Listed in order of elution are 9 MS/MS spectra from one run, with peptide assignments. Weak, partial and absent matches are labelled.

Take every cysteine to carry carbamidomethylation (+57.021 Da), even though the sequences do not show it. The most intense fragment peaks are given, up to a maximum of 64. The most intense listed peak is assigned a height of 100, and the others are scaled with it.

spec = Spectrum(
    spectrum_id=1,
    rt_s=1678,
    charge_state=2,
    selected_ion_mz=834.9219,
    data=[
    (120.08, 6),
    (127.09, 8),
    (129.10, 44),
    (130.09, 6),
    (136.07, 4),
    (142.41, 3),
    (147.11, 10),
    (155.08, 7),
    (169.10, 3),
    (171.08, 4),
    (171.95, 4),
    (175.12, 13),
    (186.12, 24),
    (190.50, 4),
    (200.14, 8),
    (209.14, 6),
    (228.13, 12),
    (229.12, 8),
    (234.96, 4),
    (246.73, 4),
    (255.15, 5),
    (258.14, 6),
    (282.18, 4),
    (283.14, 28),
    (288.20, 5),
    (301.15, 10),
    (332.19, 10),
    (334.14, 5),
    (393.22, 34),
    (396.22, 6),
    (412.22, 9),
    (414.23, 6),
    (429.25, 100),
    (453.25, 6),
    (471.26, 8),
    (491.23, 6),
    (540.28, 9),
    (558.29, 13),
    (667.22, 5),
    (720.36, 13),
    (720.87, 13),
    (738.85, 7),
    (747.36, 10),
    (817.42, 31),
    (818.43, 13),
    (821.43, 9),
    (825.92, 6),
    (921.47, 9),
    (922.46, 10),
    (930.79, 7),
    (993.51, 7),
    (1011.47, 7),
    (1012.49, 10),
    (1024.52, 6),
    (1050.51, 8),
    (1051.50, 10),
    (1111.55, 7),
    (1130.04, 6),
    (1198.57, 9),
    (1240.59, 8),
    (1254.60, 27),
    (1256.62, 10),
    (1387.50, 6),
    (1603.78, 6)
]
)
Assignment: LDGKGFETYVEPGQK picked at isotope +1 - secure, 99%
Peaks accounted for:
147.11 → y(1)
332.19 → y(3)
429.25 → y(4)
558.29 → y(5)
921.47 → y(8)
1050.51 → y(9)
1254.60 → y(11)
720.36 → y(13)^2
229.12 → b(2)
414.23 → b(4)
471.26 → b(5)
747.36 → b(7)
1011.47 → b(9)
129.10 → y(1)-H2O
130.09 → y(1)-NH3
412.22 → y(4)-NH3
540.28 → y(5)-H2O
396.22 → b(4)-H2O
453.25 → b(5)-H2O
258.14 → a(3)
825.92 → precursor-NH3^2
127.09 → internal-PG-CO
155.08 → internal-PG
186.12 → internal-GK
283.14 → internal-PGQ
301.15 → internal-DGK
334.14 → internal-GFE
120.08 → Imm-F
136.07 → Imm-Y
720.87 → y(13)^2 M+1
1051.50 → y(9) M+1

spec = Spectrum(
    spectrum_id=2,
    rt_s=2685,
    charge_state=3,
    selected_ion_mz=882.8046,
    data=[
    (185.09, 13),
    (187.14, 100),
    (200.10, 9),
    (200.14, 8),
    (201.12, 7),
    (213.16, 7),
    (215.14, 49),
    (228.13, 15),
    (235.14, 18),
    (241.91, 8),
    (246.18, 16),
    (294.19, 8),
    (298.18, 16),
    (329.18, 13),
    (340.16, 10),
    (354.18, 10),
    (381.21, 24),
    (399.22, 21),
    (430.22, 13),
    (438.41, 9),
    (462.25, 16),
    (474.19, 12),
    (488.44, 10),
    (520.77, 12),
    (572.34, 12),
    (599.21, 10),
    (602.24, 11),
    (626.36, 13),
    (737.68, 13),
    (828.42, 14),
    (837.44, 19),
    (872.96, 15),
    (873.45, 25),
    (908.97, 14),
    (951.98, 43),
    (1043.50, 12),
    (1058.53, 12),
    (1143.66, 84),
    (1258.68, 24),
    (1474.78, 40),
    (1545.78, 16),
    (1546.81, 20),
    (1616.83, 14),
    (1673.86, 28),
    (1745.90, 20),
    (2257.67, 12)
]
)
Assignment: TITTLNVSAAGAATDDPTIEKLSEVK picked at isotope +1 - probable, 90%
Peaks accounted for:
246.18 → y(2)
462.25 → y(4)
1143.66 → y(10)
572.34 → y(10)^2
1258.68 → y(11)
1474.78 → y(13)
1545.78 → y(14)
1616.83 → y(15)
1673.86 → y(16)
837.44 → y(16)^2
872.96 → y(17)^2
951.98 → y(19)^2
1058.53 → y(21)^2
215.14 → b(2)
828.42 → y(16)-H2O^2
298.18 → b(3)-H2O
399.22 → b(4)-H2O
626.36 → b(6)-H2O
187.14 → a(2)
200.10 → internal-AAG
200.14 → internal-LN-CO
201.12 → internal-LS
228.13 → internal-LN

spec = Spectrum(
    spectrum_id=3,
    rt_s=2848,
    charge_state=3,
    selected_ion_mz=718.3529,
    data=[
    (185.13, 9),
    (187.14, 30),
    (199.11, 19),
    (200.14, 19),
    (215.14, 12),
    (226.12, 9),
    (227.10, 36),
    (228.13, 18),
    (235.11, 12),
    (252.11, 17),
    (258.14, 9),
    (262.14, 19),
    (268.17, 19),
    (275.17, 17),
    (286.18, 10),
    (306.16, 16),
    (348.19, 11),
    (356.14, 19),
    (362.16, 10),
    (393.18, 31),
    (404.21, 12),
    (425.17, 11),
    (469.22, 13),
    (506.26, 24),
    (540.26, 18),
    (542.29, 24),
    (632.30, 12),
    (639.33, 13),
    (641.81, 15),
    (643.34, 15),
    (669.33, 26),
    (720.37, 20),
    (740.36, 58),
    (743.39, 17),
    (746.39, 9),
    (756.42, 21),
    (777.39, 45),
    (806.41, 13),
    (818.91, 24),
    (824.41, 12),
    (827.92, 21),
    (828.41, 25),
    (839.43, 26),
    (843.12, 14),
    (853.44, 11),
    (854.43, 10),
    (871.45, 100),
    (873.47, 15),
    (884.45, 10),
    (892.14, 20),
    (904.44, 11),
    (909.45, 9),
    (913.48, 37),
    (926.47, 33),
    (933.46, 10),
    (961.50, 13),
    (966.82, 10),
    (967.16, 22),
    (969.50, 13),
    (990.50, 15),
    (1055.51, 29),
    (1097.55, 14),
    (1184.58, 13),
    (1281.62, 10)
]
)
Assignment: GAGEKVTLDPEESVAYIMDK picked at isotope +1 - secure, 99%
Peaks accounted for:
262.14 → y(2)
393.18 → y(3)
506.26 → y(4)
669.33 → y(5)
740.36 → y(6)
839.43 → y(7)
926.47 → y(8)
1055.51 → y(9)
1281.62 → y(11)
542.29 → b(6)
643.34 → b(7)
756.42 → b(8)
871.45 → b(9)
1097.55 → b(11)
909.45 → y(8)-NH3
632.30 → y(11)-H2O^2
853.44 → b(9)-H2O
854.43 → b(9)-NH3
258.14 → internal-SVA
348.19 → internal-AYI
356.14 → internal-PEE

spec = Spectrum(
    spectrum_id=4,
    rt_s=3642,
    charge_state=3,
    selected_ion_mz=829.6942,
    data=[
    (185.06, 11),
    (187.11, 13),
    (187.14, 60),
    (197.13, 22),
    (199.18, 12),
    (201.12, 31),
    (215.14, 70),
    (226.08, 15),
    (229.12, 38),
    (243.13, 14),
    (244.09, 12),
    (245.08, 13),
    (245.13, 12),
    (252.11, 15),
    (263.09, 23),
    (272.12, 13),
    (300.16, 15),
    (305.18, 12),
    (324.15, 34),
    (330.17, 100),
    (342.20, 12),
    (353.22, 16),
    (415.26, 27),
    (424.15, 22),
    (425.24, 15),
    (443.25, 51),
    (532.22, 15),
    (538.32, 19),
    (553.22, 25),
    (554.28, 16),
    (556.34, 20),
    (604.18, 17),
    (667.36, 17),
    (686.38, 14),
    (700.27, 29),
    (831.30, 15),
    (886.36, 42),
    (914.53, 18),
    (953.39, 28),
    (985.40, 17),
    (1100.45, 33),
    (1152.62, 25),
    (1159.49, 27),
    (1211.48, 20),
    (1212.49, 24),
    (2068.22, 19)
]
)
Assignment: TLDLLEEDDDVQDVWHNWDE picked at isotope +1 - secure, 99%
Peaks accounted for:
263.09 → y(2)
700.27 → y(5)
886.36 → y(6)
985.40 → y(7)
1100.45 → y(8)
215.14 → b(2)
330.17 → b(3)
443.25 → b(4)
556.34 → b(5)
1159.49 → b(10)
245.08 → y(2)-H2O
1211.48 → y(9)-NH3
197.13 → b(2)-H2O
425.24 → b(4)-H2O
538.32 → b(5)-H2O
667.36 → b(6)-H2O
187.14 → a(2)
415.26 → a(4)
201.12 → internal-LD-CO
229.12 → internal-LD
243.13 → internal-LE
244.09 → internal-QD
252.11 → internal-HN
324.15 → internal-WH
342.20 → internal-LDL
553.22 → internal-HNWD
1212.49 → y(9)-NH3 M+1

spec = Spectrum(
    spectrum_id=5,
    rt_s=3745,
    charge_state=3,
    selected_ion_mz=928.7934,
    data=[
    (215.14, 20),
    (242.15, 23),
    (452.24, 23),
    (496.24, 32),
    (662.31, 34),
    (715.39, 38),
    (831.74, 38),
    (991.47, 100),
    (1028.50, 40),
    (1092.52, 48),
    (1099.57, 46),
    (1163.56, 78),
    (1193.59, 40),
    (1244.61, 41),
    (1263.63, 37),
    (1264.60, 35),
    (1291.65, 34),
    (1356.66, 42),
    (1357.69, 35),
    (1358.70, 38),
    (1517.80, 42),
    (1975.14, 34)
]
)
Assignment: IQKENWFDFDVVVATPDMM[Oxidation]GIVGR picked at isotope +1 - outside chance, 35%; else IQKENWFDFDVVVATPDM[Oxidation]MGIVGR picked at isotope +1 - outside chance, 25%
These differ only in where the modification sits.
Peaks accounted for (top candidate):
991.47 → y(9)
496.24 → y(9)^2
1092.52 → y(10)
1163.56 → y(11)
242.15 → b(2)
662.31 → b(10)^2
715.39 → y(7)-CH4SO
1099.57 → y(11)-CH4SO
1244.61 → y(12)-H2O

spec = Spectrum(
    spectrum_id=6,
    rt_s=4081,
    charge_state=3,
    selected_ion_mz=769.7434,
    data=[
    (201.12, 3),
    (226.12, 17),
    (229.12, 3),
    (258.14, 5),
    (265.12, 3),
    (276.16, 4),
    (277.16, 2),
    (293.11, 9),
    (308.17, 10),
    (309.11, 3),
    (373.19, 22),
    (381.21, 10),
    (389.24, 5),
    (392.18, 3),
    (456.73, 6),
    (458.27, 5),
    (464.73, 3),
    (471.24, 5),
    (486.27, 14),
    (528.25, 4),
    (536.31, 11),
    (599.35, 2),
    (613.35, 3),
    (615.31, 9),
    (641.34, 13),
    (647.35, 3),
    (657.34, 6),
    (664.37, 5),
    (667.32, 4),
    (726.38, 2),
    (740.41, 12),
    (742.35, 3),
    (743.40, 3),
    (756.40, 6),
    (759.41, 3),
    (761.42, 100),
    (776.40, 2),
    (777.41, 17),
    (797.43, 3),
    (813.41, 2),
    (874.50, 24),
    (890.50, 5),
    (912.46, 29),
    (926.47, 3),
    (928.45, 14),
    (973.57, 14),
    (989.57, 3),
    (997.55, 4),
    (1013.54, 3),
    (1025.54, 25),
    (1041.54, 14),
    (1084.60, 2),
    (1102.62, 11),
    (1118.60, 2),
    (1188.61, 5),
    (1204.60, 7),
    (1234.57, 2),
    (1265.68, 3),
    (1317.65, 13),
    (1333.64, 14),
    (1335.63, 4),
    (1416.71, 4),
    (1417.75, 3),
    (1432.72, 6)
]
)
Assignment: no peptide assigned

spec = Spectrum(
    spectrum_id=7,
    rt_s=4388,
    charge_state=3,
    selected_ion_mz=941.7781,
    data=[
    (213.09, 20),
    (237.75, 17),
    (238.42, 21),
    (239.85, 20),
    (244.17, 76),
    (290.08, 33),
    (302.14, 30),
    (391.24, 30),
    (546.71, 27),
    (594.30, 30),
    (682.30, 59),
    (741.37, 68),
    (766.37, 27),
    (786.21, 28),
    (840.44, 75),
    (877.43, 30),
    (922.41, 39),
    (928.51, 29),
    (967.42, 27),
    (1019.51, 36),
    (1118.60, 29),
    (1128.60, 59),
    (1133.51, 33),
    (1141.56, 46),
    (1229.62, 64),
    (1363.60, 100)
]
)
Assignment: VGHSNVFVTEACEYTNSFLEFFPK picked at isotope +1 - probable, 90%
Peaks accounted for:
244.17 → y(2)
391.24 → y(3)
1229.62 → y(10)
594.30 → b(6)
741.37 → b(7)
840.44 → b(8)
1141.56 → b(11)
302.14 → internal-TEA

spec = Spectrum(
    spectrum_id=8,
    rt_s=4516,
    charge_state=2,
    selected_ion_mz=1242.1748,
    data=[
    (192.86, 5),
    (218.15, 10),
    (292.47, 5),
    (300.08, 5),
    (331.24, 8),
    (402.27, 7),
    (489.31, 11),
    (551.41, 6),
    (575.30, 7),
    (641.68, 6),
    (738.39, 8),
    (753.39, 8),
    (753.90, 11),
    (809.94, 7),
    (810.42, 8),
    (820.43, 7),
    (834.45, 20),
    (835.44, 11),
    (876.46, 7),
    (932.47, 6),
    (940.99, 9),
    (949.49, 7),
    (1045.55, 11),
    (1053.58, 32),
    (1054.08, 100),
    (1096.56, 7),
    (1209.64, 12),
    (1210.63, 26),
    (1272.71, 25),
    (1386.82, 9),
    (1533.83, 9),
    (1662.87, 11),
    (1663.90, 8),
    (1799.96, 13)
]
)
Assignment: FLDPPLHEFLPTTLEEISALAK picked at isotope +2 - probable, 90%
Peaks accounted for:
218.15 → y(2)
331.24 → y(3)
402.27 → y(4)
489.31 → y(5)
1272.71 → y(12)
1053.58 → y(19)^2
820.43 → b(7)
949.49 → b(8)
1096.56 → b(9)
1209.64 → b(10)
1054.08 → y(19)^2 M+1
1210.63 → b(10) M+1

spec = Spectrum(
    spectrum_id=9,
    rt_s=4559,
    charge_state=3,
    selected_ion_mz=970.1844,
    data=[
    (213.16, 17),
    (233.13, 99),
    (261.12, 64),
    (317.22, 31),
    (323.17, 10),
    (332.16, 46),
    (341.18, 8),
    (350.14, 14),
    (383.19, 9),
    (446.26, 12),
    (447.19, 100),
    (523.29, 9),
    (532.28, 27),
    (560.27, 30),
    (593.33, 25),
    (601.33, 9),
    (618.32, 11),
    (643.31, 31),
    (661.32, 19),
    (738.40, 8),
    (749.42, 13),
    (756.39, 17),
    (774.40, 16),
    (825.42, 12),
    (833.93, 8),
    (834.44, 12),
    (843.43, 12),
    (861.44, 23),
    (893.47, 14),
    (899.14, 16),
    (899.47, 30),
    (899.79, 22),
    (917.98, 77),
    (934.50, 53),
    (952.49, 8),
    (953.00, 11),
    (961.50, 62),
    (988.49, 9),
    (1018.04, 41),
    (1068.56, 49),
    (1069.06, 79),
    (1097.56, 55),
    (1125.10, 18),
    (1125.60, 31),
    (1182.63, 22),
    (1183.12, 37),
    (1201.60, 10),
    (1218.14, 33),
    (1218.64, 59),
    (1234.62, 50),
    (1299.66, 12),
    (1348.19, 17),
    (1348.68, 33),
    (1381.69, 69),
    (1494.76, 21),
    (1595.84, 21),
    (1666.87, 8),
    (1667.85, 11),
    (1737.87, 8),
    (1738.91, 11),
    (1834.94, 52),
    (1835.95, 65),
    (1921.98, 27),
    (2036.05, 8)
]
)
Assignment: IVPYADLTLSPAATIFHYGQGVFEGLK picked at isotope +1 - secure, 99%
Peaks accounted for:
317.22 → y(3)
446.26 → y(4)
593.33 → y(5)
749.42 → y(7)
934.50 → y(9)
1097.56 → y(10)
1234.62 → y(11)
1381.69 → y(12)
1494.76 → y(13)
1595.84 → y(14)
1666.87 → y(15)
833.93 → y(15)^2
1737.87 → y(16)
1834.94 → y(17)
917.98 → y(17)^2
1921.98 → y(18)
961.50 → y(18)^2
1018.04 → y(19)^2
1068.56 → y(20)^2
1125.10 → y(21)^2
1182.63 → y(22)^2
1218.14 → y(23)^2
1299.66 → y(24)^2
1348.19 → y(25)^2
899.14 → y(25)^3
213.16 → b(2)
825.42 → y(15)-NH3^2
952.49 → y(18)-H2O^2
953.00 → y(18)-NH3^2
233.13 → internal-PY-CO
261.12 → internal-PY
332.16 → internal-PYA
341.18 → internal-PAAT
350.14 → internal-YAD
447.19 → internal-PYAD
560.27 → internal-PYADL
834.44 → y(15)^2 M+1
899.47 → y(25)^3 M+1
1069.06 → y(20)^2 M+1
1125.60 → y(21)^2 M+1
1183.12 → y(22)^2 M+1
1218.64 → y(23)^2 M+1
1348.68 → y(25)^2 M+1
1835.95 → y(17) M+1

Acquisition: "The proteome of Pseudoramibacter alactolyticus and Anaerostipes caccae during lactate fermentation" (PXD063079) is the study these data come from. The study covers Anaerostipes caccae and Pseudoramibacter alactolyticus. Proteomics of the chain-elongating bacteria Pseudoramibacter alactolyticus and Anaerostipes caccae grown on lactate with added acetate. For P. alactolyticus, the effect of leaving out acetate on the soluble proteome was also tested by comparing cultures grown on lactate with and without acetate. Cleavage enzyme: trypsin. Tandem mass spectra were obtained on Q Exactive by means of HCD fragmentation.